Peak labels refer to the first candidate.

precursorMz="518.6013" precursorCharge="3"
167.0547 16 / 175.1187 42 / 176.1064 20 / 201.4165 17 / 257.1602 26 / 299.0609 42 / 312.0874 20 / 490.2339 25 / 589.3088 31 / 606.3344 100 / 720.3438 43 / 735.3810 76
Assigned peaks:
175.1187 y1
257.1602 b2
589.3088 b5
606.3344 y5
720.3438 b6
735.3810 y6
Shortlist:
- KQQFGMVENAFVR	99%
Chemical formula: C69H108N20O19S | Theoretical neutral mass: 1552.7820 Da | Bonds covered: 6 of 12 | Order not shown by the fragments: K1-Q2, Q3-G5, N9-V12

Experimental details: Sample conditions: organism: Trichodesmium; material: colonies of mixed morphology; setting: open ocean surface, subtropical Atlantic; extract: SDS protein extract, tryptic digest. Protein cleavage by trypsin. Instrument of acquisition: Q Exactive HF.